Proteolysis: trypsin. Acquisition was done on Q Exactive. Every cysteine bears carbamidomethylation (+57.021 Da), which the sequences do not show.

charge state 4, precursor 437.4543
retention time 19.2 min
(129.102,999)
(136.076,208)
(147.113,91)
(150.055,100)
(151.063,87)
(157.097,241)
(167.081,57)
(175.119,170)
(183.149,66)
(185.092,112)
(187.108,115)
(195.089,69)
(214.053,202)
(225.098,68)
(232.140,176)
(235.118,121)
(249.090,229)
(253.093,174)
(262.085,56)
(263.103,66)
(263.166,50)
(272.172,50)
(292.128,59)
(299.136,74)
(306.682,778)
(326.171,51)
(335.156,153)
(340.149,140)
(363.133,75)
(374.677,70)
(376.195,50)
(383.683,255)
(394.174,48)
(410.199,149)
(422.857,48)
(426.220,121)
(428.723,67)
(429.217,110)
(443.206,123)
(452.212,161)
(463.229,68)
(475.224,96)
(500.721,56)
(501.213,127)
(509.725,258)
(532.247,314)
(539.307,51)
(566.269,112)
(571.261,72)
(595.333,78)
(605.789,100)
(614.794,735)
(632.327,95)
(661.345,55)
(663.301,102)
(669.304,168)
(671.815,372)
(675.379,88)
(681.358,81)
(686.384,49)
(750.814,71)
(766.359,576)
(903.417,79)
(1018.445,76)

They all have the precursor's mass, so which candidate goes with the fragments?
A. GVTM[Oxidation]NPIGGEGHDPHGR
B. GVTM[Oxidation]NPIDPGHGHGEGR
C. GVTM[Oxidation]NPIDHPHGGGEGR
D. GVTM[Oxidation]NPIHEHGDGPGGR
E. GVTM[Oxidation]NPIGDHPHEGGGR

Choose C, GVTM[Oxidation]NPIDHPHGGGEGR. The b and y ion matches total 10 for A, 12 for B, 18 for C, 10 for D and 11 for E.

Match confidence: secure
Peak identities: 129.102 (a2), 157.097 (b2), 175.119 (y1), 195.089 (int. HG), 225.098 (int. DH-CO), 232.140 (y2), 235.118 (int. HP), 249.090 (int. TM[Oxidation]), 253.093 (int. DH), 262.085 (int. M[Oxidation]N), 326.171 (int. PID), 335.156 (y7++), 340.149 (y10+++), 363.133 (int. TM[Oxidation]N), 374.677 (y8-H2O++), 383.683 (y8++), 410.199 (y12+++), 443.206 (y9-H2O++), 452.212 (y9++), 463.229 (int. PIDH), 475.224 (y5), 500.721 (y10-H2O++), 501.213 (b5-H2O), 509.725 (y10++), 532.247 (y6), 566.269 (y11++), 605.789 (y12-H2O++), 614.794 (y12++), 663.301 (y13-NH3++), 669.304 (y7), 671.815 (y13++), 766.359 (y8), 903.417 (y9), 1018.445 (y10)